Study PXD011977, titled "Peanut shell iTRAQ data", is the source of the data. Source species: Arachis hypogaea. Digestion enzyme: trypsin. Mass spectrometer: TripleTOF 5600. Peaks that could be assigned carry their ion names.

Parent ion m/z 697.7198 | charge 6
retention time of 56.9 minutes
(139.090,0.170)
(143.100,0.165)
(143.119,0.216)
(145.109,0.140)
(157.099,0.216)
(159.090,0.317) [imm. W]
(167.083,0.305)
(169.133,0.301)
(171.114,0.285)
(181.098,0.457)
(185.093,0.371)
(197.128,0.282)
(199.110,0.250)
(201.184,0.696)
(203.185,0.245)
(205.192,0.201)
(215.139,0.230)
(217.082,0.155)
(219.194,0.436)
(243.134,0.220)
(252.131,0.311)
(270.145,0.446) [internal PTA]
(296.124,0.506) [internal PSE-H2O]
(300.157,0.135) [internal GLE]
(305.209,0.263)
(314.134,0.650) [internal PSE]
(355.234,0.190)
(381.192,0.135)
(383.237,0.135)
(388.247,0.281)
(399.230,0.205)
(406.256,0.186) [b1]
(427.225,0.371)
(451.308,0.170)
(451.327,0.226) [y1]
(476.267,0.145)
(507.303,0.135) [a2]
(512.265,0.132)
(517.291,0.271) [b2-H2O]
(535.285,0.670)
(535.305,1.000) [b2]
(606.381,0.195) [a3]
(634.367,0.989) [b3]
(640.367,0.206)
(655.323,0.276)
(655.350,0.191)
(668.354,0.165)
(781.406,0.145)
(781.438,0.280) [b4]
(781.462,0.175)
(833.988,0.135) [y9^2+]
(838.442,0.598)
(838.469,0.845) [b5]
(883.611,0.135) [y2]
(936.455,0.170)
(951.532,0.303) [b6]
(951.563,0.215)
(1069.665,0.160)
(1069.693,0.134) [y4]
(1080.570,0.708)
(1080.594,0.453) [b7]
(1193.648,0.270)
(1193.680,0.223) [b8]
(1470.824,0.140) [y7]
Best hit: (itraq8)-TEVFGLEIPTAIEGVPSEILDPVNTWADK(itraq8)K(itraq8) [0.90]
Modified residues: an iTRAQ 8-plex tag on the N-terminus, an iTRAQ 8-plex tag on K29 and an iTRAQ 8-plex tag on K30
Elemental formula: C170[13C]21H306N43[15N]3O57
Theoretical neutral mass: 4180.3076 Da
Mass error: -7.7 ppm
Matched intensity: 40%
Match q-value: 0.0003
Stretches of unproven order: P9-D21, P22-V23, N24-W26, A27-D28